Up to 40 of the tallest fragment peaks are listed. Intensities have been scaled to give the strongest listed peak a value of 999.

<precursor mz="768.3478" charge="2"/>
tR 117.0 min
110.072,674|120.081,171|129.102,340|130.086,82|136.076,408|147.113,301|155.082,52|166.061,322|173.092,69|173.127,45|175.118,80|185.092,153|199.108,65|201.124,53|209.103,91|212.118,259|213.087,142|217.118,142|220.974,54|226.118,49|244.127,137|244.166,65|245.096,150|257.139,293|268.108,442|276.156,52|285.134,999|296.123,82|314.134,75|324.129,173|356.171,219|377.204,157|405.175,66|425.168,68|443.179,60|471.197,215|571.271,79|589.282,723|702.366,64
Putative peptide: FHADIC[+45.9877]TLPDTEK
How sure: secure, 99%
Other contenders: -
Error: +0.9 ppm | Intensity explained: 67% | Bond coverage: 8 of 12 | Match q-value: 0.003 | Protein: Albumin (ALB, P02769) | Location: 532-544 | Measured neutral mass: 1534.681 Da | Specificity: one end was not made by the enzyme | Order not shown by the fragments: F1-H2, I5-T7, P9-D10
Identified fragments: 285.134 (b(2)) | 589.282 (y(5)) | 110.072 (immonium H) | 129.102 (y(1)-H2O) | 147.113 (y(1)) | 257.139 (a(2)) | 356.171 (b(3)) | 471.197 (b(4)) | 324.129 (internal-HAD) | 120.081 (immonium F) | 377.204 (y(3)) | 185.092 (internal-PD-CO) | 213.087 (internal-PD) | 209.103 (internal-HA) | 130.086 (y(1)-NH3) | 296.123 (internal-PDT-H2O) | 571.271 (y(5)-H2O) | 314.134 (internal-PDT) | 702.366 (y(6)) | 443.179 (internal-PDTE) | 276.156 (y(2))

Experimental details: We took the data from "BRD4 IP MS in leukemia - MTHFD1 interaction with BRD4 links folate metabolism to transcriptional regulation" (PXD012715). The sample under study is from Homo sapiens. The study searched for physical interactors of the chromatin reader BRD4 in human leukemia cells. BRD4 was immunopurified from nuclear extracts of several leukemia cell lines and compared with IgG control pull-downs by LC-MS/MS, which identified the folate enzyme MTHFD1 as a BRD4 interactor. Sample conditions: strain: MV4-11; material: nuclear extract of leukemia cells; treatment: anti-BRD4 pull-down; extract: BRD4 immunopurification, on-bead digest. Peptides were generated by digestion with trypsin. Run on Q Exactive, fragmented with HCD.